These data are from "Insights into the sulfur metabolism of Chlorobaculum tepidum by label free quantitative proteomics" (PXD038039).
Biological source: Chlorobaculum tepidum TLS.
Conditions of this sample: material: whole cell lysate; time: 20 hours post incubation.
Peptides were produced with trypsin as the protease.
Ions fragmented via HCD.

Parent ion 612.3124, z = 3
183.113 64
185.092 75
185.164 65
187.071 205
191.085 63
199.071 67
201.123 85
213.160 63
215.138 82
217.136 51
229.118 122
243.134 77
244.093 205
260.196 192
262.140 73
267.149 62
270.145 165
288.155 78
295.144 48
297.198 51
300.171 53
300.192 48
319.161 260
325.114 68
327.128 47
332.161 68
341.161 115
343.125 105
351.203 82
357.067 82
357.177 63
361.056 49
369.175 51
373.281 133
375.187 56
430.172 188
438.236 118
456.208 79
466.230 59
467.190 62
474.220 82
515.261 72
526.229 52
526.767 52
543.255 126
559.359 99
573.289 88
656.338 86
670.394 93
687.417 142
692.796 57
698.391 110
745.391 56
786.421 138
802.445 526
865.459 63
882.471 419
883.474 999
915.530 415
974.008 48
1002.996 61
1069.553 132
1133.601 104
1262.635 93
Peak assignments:
  260.196 y2 +LK
  373.281 y3 +I
  559.359 y4 +W
  687.417 y5 +Q
  802.445 y6 +D
  915.530 y7 +L
  1133.601 y9 +SM
  1262.635 y10 +E
  187.071 b2 +AD
  474.220 b5 +SSL
  573.289 b6 +V
  670.394 y5-NH3
  343.125 b4-H2O
  456.208 b5-H2O
  270.145 int. SSL-H2O
  288.155 int. SSL
  300.192 int. SLV
  332.161 int. SML
  357.177 int. LDQ
  430.172 int. DQW
  543.255 int. LDQW
Interpretation: ADSSLVESMLDQWILK
Certainty: very high
Mods: none
Precursor error: -1.6 ppm
Matched intensity: 40%
Bond coverage: 10 of 15
Species: Chlorobaculum tepidum
Neutral mass: 1833.915 Da